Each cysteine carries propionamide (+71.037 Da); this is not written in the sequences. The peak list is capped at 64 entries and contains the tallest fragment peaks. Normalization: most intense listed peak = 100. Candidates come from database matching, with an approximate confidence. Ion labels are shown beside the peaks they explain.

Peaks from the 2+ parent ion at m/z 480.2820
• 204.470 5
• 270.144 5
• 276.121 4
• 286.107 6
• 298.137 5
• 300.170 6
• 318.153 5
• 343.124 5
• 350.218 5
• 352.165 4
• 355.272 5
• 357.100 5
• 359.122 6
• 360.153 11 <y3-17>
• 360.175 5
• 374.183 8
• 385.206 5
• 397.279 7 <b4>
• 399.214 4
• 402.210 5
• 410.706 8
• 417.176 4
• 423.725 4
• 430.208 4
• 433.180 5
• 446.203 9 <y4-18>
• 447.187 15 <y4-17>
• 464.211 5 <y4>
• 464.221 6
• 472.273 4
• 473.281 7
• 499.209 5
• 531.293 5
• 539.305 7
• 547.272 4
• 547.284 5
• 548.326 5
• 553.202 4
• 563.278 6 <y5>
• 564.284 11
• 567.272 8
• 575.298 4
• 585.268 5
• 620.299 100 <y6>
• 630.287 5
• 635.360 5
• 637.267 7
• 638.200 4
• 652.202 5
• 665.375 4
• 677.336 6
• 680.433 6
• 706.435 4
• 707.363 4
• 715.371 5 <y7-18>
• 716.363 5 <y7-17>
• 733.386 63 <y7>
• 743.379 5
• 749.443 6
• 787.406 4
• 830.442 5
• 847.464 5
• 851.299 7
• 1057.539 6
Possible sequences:
- LLIGVSSDR, probability 99%
Mods: none
Elemental formula: C41H74N12O14
Calculated monoisotopic mass: 958.5447 Da
Precursor error: +4.9 ppm
Backbone bonds with an ion: 4 of 8
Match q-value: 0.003
Protein: ATP synthase F(1) complex subunit gamma, mitochondrial (ATP5F1C, P36542)
Protein's organism: Homo sapiens
Observed mass: 958.549 Da
Termini: one end was not made by the enzyme

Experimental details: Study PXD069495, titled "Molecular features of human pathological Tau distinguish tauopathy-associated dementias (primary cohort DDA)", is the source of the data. Taxonomy: Homo sapiens. Recorded for this sample: material: cerebral cortex; clinical group: chronic traumatic encephalopathy; extract: sarkosyl-insoluble fraction. Peptides were generated by digestion with trypsin. MS used: timsTOF Pro.